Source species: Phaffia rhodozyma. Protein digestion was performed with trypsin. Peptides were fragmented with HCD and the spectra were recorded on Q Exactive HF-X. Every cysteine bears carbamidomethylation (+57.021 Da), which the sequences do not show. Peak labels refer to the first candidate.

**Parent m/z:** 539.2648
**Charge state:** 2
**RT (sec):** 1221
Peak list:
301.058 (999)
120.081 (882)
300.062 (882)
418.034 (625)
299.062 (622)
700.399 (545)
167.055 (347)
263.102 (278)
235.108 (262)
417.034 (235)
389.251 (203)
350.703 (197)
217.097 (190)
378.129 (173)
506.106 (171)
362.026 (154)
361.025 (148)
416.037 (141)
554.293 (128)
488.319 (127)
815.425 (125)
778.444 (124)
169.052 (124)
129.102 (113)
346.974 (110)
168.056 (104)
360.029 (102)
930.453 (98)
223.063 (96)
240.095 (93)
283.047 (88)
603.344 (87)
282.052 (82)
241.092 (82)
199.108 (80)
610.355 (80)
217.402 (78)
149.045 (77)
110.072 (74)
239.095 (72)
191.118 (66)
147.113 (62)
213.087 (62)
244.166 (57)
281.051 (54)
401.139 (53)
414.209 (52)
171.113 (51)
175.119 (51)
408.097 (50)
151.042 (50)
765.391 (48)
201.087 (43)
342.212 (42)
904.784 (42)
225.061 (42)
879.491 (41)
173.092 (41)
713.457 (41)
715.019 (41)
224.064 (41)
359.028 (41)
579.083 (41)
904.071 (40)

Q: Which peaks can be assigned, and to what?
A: 120.081 -> imm(F), 129.102 -> y_1-H2O, 147.113 -> y_1, 235.108 -> a_2, 263.102 -> b_2, 350.703 -> y_5++, 378.129 -> b_3, 389.251 -> y_2, 488.319 -> y_3, 554.293 -> int(PDVK[GG]), 603.344 -> y_4, 700.399 -> y_5, 815.425 -> y_6, 930.453 -> y_7

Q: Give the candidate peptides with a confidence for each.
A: FDDPDVK[GG]K (confidence 0.99)

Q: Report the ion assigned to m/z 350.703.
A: You are looking at y_5++ at m/z 350.703, which corresponds to the last 5 residues (PDVKK), charge 2+.

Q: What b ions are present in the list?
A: b2 and b3.